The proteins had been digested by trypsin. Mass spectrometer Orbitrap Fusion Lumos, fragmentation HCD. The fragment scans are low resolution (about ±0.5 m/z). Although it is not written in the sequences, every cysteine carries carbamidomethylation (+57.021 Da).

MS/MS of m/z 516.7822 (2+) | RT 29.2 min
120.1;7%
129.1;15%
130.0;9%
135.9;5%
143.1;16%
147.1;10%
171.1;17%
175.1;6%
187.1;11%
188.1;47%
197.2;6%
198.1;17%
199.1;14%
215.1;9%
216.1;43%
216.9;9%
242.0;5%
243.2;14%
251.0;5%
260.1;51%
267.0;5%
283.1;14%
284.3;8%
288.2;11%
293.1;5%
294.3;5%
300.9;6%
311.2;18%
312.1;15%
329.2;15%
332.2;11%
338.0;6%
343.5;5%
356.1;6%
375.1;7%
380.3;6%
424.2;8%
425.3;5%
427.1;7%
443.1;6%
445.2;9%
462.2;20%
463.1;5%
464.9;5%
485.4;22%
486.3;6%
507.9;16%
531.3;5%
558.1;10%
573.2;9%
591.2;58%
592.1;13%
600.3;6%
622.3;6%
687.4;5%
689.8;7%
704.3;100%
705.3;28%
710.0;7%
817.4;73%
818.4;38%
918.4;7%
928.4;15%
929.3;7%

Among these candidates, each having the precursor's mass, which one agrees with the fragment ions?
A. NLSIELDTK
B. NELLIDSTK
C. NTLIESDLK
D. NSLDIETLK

It is C, NTLIESDLK. Count the b and y ions that match: 2 for A, 2 for B, 10 for C and 3 for D.

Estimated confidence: near certain
Fragment assignments: y1-H2O 129.1, y1 147.1, a2 188.1, b2-H2O 198.1, b2 216.1, y2-H2O 242.0, y2 260.1, b3-H2O 311.2, b3 329.2, y3 375.1, b4-H2O 424.2, y4-NH3 445.2, y4 462.2, y4 isotope 463.1, prec-H2O++ 507.9, y5-H2O 573.2, y5 591.2, y5 isotope 592.1, y6-NH3 687.4, y6 704.3, y6 isotope 705.3, y7 817.4, y7 isotope 818.4, y8 918.4